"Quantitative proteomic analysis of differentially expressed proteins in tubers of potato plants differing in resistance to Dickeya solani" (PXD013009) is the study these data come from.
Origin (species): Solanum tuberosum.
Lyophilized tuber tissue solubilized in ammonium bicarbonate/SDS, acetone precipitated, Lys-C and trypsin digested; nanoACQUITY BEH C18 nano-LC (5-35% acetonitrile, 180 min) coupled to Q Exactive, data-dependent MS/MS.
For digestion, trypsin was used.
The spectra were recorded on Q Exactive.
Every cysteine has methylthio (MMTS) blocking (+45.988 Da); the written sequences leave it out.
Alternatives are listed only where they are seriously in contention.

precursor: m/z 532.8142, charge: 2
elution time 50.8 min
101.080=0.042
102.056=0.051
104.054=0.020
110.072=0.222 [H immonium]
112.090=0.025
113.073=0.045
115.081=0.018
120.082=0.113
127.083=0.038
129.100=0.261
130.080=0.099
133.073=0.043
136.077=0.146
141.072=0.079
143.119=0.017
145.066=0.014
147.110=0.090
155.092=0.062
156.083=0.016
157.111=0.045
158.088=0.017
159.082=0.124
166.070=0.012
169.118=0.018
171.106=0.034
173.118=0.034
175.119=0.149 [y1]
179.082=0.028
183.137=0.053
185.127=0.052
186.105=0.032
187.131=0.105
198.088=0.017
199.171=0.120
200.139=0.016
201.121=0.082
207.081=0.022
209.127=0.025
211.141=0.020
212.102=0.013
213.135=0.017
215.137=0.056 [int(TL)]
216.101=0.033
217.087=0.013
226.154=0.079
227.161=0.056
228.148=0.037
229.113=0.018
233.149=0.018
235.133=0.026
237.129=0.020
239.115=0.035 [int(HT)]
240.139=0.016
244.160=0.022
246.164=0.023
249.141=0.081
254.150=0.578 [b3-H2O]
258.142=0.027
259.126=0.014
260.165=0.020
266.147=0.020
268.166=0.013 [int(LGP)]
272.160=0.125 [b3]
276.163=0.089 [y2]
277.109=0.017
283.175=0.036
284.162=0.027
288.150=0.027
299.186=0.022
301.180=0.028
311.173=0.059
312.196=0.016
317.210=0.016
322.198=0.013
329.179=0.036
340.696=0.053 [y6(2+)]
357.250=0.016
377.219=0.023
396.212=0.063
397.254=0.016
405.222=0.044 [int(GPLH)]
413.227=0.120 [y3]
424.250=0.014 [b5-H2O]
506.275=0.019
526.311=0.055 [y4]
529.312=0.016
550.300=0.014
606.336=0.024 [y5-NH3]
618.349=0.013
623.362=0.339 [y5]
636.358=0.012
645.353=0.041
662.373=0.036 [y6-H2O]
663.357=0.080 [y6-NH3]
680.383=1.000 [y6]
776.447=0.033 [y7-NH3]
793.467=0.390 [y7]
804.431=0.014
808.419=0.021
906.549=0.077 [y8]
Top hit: GTLLGPLHTR - 0.99
Error: +0.0 ppm
Matched intensity: 53%
Bond coverage: 8 of 9
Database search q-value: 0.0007
From protein: aldehyde dehydrogenase (NAD(+)) (KY290_019320, A0ABQ7VGP3)
Residues: 337-346
Species: Solanum tuberosum
Neutral mass: 1063.614 Da
Order taken from the database: G1-T2